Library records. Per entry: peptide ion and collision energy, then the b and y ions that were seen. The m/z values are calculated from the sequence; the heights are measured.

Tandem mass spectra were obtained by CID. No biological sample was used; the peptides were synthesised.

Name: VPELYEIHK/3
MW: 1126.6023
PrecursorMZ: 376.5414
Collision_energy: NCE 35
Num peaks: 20
142.59 2 y2^2
147.11 18 y1
197.13 31 b2
199.13 47 y3^2
263.65 6 y4^2
284.17 17 y2
326.17 6 b3
345.18 12 y5^2
397.26 42 y3
401.73 21 y6^2
439.26 32 b4
466.25 100 y7^2
491.26 33 b8^2
526.30 31 y4
602.32 21 b5
689.36 22 y5
731.36 24 b6
802.45 31 y6
844.45 3 b7
931.49 4 y7

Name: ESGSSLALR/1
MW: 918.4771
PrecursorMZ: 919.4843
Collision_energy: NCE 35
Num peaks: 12
288.20 1 y2
359.24 4 y3
361.14 1 b4
448.17 1 b5
472.32 5 y4
559.36 5 y5
561.25 3 b6
632.29 3 b7
646.39 3 y6
703.41 9 y7
745.37 4 b8
790.44 100 y8

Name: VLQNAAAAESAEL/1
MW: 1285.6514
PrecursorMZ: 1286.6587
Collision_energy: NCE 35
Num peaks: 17
455.26 1 b4
526.30 1 b5
548.26 1 y5
597.34 4 b6
619.29 1 y6
668.37 8 b7
690.33 3 y7
739.41 12 b8
761.37 4 y8
832.40 2 y9
868.45 35 b9
946.45 3 y10
955.48 17 b10
1026.52 36 b11
1074.51 6 y11
1155.56 100 b12
1187.59 1 y12

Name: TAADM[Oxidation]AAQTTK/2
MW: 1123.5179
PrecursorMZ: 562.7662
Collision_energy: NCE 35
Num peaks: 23
173.09 8 b2
244.13 8 b3
248.16 7 y2
310.17 1 y6^2
349.21 26 y3
359.16 9 b4
383.69 10 y7^2
441.21 6 y8^2
476.72 100 y9^2
477.27 100 y4
506.19 8 b5
512.24 13 y10^2
548.30 35 y5
577.23 5 b6
619.34 25 y6
648.27 9 b7
766.38 19 y7
776.32 12 b8
877.37 5 b9
881.40 23 y8
952.44 42 y9
978.42 7 b10
1023.48 1 y10

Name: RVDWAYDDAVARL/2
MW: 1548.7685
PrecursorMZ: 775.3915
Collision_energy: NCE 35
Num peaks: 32
256.18 3 b2
288.20 1 y2
359.24 1 y3
371.20 59 b3
380.20 1 y7^2
396.20 1 b6^2
458.31 1 y4
497.25 1 y9^2
511.22 1 b8^2
529.35 89 y5
546.74 2 b9^2
557.28 5 b4
590.29 1 y10^2
596.28 1 b10^2
628.32 7 b5
631.79 1 b11^2
644.37 80 y6
647.81 1 y11^2
709.84 44 b12^2
759.40 5 y7
791.38 7 b6
906.41 82 b7
922.46 5 y8
993.50 8 y9
1021.44 100 b8
1092.47 13 b9
1179.58 92 y10
1191.54 12 b10
1262.58 7 b11
1294.61 7 y11
1393.67 5 y12
1418.68 1 b12

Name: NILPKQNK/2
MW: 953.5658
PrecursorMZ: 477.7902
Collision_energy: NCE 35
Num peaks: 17
147.11 4 y1
228.13 44 b2
259.16 6 y4^2
261.16 40 y2
341.22 24 b3
364.23 33 y6^2
389.21 9 y3
404.74 8 b7^2
420.77 16 y7^2
438.27 29 b4
517.31 5 y4
566.37 2 b5
614.36 100 y5
694.42 66 b6
727.45 33 y6
808.47 10 b7
840.53 9 y7

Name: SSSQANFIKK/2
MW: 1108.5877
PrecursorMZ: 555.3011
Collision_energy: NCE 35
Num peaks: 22
175.07 6 b2
262.10 1 b3
275.21 13 y2
325.21 1 y5^2
360.72 1 y6^2
388.29 7 y3
390.16 3 b4
424.75 11 y7^2
461.20 5 b5
468.27 100 y8^2
482.25 2 b9^2
511.79 31 y9^2
535.36 11 y4
575.24 2 b6
649.40 24 y5
720.44 51 y6
722.31 7 b7
835.39 13 b8
848.50 24 y7
935.53 21 y8
963.49 4 b9
1022.56 1 y9

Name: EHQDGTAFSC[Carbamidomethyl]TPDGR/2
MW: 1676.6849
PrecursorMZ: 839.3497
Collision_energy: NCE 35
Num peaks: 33
267.11 8 b2
347.17 10 y3
370.15 4 b7^2
395.17 8 b3
444.22 47 y4
470.20 5 y8^2
487.20 4 b9^2
510.19 24 b4
545.27 21 y5
556.25 3 y10^2
567.22 9 b5
567.22 9 b10^2
617.74 14 b11^2
666.27 36 b12^2
668.26 37 b6
705.30 23 y6
706.30 41 y13^2
723.78 16 b13^2
739.30 37 b7
752.29 7 b14^2
774.83 42 y14^2
792.33 100 y7
886.37 21 b8
939.40 57 y8
973.40 13 b9
1010.44 47 y9
1111.48 8 y10
1133.43 17 b10
1168.51 35 y11
1234.48 18 b11
1283.53 19 y12
1411.59 19 y13
1446.56 12 b13

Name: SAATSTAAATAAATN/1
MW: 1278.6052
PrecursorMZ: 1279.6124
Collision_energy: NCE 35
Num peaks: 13
590.28 2 b7
619.30 7 y7
661.32 11 b8
690.34 11 y8
732.35 21 b9
833.40 42 b10
904.44 43 b11
949.46 3 y11
975.47 96 b12
1046.51 89 b13
1050.51 5 y12
1147.56 100 b14
1192.58 3 y14

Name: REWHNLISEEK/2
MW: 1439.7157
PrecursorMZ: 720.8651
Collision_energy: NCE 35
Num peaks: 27
276.16 21 y2
286.15 5 b2
303.16 1 y5^2
362.17 20 b5^2
405.20 10 y3
418.71 27 b6^2
472.23 8 b3
475.25 19 b7^2
485.25 1 y8^2
492.23 57 y4
518.77 5 b8^2
578.29 2 y9^2
583.29 16 b9^2
605.31 23 y5
609.29 29 b4
642.81 2 y10^2
647.81 49 b10^2
723.33 1 b5
832.44 14 y7
836.42 36 b6
949.50 100 b7
969.50 8 y8
1036.53 13 b8
1155.58 7 y9
1165.57 51 b9
1284.62 4 y10
1294.62 20 b10

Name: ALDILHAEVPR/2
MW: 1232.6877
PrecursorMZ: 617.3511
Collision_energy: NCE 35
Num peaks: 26
175.12 2 y1
185.13 5 b2
272.17 18 y2
286.16 1 y5^2
300.16 30 b3
332.19 1 b6^2
354.69 14 y6^2
367.71 2 b7^2
371.24 25 y3
411.24 9 y7^2
413.24 26 b4
467.78 23 y8^2
500.28 20 y4
525.29 42 y9^2
526.32 19 b5
530.30 1 b10^2
571.32 59 y5
663.38 25 b6
708.38 100 y6
734.42 17 b7
821.46 53 y7
863.46 18 b8
934.55 5 y8
962.53 25 b9
1049.57 10 y9
1059.58 1 b10

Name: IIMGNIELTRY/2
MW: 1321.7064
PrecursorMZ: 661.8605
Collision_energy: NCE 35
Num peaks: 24
227.18 24 b2
338.18 19 y2
341.18 1 y5^2
358.22 6 b3
415.24 3 b4
439.23 31 y3
454.75 1 y7^2
483.26 1 y8^2
529.28 10 b5
548.78 95 y9^2
552.31 31 y4
571.32 65 b10^2
605.32 12 y10^2
642.36 23 b6
681.36 70 y5
771.41 9 b7
794.44 17 y6
884.49 9 b8
908.48 14 y7
965.51 43 y8
985.54 7 b9
1096.55 100 y9
1141.64 5 b10
1209.63 3 y10

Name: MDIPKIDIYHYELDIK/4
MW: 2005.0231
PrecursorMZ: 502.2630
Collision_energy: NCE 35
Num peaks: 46
147.11 2 y1
188.12 1 y3^2
244.66 1 y4^2
247.07 17 b2
260.20 75 y2
293.16 1 b5^2
360.16 7 b3
360.85 2 y8^3
375.22 1 y3
390.71 4 y6^2
407.21 1 b7^2
409.55 3 b10^3
436.89 1 y10^3
457.21 3 b4
459.24 3 y7^2
463.75 2 b8^2
463.90 2 b11^3
474.58 16 y11^3
488.31 8 y4
506.91 1 b12^3
517.28 3 y12^3
540.77 3 y8^2
544.61 2 b13^3
545.29 2 b9^2
549.63 53 y13^3
582.95 1 b14^3
585.31 2 b5
587.33 100 y14^3
597.31 9 y9^2
613.82 5 b10^2
617.35 2 y5
695.35 9 b11^2
698.39 1 b6
711.37 5 y11^2
759.87 15 b12^2
780.41 4 y6
813.42 1 b7
816.41 8 b13^2
823.94 10 y13^2
873.92 6 b14^2
880.49 1 y14^2
917.47 1 y7
926.50 1 b8
1089.56 1 b9
1193.62 1 y9
1421.73 1 y11

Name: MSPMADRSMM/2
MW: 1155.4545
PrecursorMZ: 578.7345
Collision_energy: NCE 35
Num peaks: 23
219.08 2 b2
281.10 1 y2
316.13 1 b3
320.13 1 y5^2
368.13 1 y3
395.17 2 b7^2
421.17 1 y7^2
438.69 1 b8^2
447.17 1 b4
469.70 100 y8^2
504.21 5 b9^2
513.21 4 y9^2
518.21 2 b5
524.23 1 y4
633.24 1 b6
639.26 3 y5
710.30 6 y6
789.34 2 b7
841.34 2 y7
876.37 2 b8
938.39 7 y8
1007.41 3 b9
1025.42 1 y9